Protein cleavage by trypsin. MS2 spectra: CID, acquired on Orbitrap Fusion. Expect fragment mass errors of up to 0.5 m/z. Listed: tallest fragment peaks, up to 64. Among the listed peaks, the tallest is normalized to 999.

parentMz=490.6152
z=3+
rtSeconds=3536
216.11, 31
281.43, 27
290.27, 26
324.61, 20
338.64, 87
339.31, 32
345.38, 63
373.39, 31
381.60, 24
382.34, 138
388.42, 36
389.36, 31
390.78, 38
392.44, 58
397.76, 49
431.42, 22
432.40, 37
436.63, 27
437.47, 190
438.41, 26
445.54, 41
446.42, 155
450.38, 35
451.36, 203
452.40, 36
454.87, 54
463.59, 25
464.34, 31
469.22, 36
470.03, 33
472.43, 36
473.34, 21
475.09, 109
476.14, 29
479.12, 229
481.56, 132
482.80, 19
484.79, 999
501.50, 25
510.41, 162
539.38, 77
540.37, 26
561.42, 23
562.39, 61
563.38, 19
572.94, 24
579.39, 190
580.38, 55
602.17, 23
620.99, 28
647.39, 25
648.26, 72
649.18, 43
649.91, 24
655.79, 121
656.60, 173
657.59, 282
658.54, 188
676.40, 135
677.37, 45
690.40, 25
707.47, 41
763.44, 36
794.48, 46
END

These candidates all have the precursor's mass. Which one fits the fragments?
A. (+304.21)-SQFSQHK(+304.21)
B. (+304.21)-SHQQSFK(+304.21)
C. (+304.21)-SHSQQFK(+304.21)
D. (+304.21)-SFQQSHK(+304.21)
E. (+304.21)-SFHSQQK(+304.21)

(+304.21)-SFHSQQK(+304.21), listed as E.

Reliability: almost certain, 99%
Peak assignments: y(1) at 451.36, y(2) at 579.39, y(3) at 707.47, y(4) at 794.48, y(4)++ at 397.76, b(2) at 539.38, b(3) at 676.40, b(3)++ at 338.64, b(4) at 763.44, b(4)++ at 382.34, b(5)++ at 446.42, b(6)++ at 510.41, y(2)-H2O at 561.42, y(2)-NH3 at 562.39, y(3)-NH3 at 690.40, b(5)-H2O++ at 437.47, parent-H2O+++ at 484.79, y(1) iso1 at 452.40, b(2) iso1 at 540.37, y(2)-NH3 iso1 at 563.38, y(2) iso1 at 580.38, b(3) iso1 at 677.37